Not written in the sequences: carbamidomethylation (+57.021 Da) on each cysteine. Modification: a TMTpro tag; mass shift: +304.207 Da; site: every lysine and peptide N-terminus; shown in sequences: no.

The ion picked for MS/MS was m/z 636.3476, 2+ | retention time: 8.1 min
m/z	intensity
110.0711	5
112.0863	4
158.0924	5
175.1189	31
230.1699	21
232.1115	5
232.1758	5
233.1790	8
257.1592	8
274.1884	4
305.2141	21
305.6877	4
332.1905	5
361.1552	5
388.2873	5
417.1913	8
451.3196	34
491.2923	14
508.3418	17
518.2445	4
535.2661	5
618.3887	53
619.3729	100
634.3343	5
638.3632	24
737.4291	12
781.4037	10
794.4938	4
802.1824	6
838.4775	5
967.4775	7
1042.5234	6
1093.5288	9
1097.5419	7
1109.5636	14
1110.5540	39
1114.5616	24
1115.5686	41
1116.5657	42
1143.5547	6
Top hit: WFVTCVR, very high
PTMs: only the fixed ones
Monoisotopic mass: 1270.6817 Da
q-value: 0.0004
Residues whose order the peaks leave open: none
Ion assignments:
110.0711	5	?
112.0863	4	imm R-NH3
158.0924	5	y1-NH3
175.1189	31	y1
230.1699	21	?
232.1115	5	?
232.1758	5	?
233.1790	8	?
257.1592	8	y2-NH3
274.1884	4	y2
305.2141	21	cleaved tag
305.6877	4	?
332.1905	5	?
361.1552	5	int(VTC)
388.2873	5	?
417.1913	8	y3-NH3
451.3196	34	?
491.2923	14	b1
508.3418	17	?
518.2445	4	y4-NH3
535.2661	5	y4
618.3887	53	?
619.3729	100	?
634.3343	5	y5
638.3632	24	b2
737.4291	12	b3
781.4037	10	y6
794.4938	4	?
802.1824	6	?
838.4775	5	b4
967.4775	7	?
1042.5234	6	?
1093.5288	9	?
1097.5419	7	?
1109.5636	14	?
1110.5540	39	?
1114.5616	24	?
1115.5686	41	?
1116.5657	42	?
1143.5547	6	?

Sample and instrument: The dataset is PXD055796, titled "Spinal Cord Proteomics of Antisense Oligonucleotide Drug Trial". Organism of origin: Homo sapiens. Recorded for this sample: run type: fraction series; material: spinal cord tissue; extract: high-pH reversed-phase peptide fraction; fraction: 28. The protease here was trypsin. Setup: Orbitrap Astral, HCD.